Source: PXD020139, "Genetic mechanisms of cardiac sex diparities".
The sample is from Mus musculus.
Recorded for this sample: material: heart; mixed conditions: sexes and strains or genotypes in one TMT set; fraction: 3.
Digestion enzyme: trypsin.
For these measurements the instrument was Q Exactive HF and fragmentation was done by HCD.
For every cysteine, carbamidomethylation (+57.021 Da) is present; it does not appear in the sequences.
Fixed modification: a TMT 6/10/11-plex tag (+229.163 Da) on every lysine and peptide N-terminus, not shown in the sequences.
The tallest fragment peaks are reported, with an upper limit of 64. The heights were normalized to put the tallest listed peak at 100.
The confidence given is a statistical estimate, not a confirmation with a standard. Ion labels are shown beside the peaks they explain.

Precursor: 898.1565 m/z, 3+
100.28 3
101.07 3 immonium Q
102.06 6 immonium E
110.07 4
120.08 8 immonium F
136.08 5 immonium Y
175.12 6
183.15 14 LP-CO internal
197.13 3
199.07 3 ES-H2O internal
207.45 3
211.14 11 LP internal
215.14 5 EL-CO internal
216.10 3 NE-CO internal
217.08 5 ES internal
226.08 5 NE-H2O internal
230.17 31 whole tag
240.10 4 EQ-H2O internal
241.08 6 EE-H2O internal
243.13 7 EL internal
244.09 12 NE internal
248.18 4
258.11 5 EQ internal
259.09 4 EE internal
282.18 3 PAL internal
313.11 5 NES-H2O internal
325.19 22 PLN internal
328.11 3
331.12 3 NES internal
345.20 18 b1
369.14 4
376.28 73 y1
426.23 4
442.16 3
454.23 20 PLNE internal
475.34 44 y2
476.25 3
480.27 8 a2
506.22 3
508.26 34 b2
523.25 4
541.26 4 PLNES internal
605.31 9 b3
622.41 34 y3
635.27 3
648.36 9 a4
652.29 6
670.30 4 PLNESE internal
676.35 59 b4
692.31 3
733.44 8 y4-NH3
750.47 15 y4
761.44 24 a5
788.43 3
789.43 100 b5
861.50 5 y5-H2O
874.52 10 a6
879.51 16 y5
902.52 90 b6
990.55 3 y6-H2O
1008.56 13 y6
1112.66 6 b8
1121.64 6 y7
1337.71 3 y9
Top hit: DYPALLPLNESELEEQFVK
Match confidence: very strong, 99%
Also possible: none close
Monoisotopic mass: 2691.4413 Da | Precursor error: +2.4 ppm | Matched intensity: 93% | Bonds covered: 15 of 18 | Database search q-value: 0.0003 | Source protein: Mitochondrial translation release factor in rescue (Mtrfr, Q80VP5) | Protein positions: 51-69 | Order not fixed by the main ion series: P7-L8, N9-E10, S11-E12